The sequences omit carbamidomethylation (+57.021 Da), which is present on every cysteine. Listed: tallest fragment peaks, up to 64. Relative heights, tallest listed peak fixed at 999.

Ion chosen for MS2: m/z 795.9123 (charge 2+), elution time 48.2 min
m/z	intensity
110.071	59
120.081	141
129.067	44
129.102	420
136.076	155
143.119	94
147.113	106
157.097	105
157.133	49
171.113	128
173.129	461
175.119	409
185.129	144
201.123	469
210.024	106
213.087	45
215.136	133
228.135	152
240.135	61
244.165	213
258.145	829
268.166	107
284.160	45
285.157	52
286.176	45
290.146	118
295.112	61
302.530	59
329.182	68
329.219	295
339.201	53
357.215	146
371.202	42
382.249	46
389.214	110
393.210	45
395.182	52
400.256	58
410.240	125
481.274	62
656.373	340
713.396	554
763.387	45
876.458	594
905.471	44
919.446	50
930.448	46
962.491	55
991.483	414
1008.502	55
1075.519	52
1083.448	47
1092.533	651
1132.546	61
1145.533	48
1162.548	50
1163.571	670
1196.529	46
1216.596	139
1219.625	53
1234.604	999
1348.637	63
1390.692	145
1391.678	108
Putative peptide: SLGVAATDYGPGLVDR (99%)
PTMs: none
Elemental formula: C69H111N19O24
Precursor error: +3.2 ppm
Source protein: Oxidoreductase (FRAAL3434, Q0RK80)
Residues: 198-213
Measured neutral mass: 1589.810 Da
Marked peaks: 175.119 [y1], 290.146 [y2], 389.214 [y3], 656.373 [y6], 713.396 [y7], 876.458 [y8], 991.483 [y9], 1092.533 [y10], 1163.571 [y11], 1234.604 [y12], 1390.692 [y14], 201.123 [b2], 258.145 [b3], 357.215 [b4], 371.202 [y3-H2O], 1216.596 [y12-H2O], 240.135 [b3-H2O], 339.201 [b4-H2O], 410.240 [b5-H2O], 481.274 [b6-H2O], 173.129 [a2], 329.219 [a4], 129.102 [int(GV-CO)], 143.119 [int(LG-CO)], 157.097 [int(GV)], 171.113 [int(LG)], 228.135 [int(GVA)], 268.166 [int(PGL)], 136.076 [imm Y]

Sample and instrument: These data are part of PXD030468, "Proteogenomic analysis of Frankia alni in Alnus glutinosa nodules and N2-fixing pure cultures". Derived from Frankia alni. Conditions of this sample: strain: ACN14a. Proteins were cut into peptides with trypsin. Spectrometer: Q Exactive HF.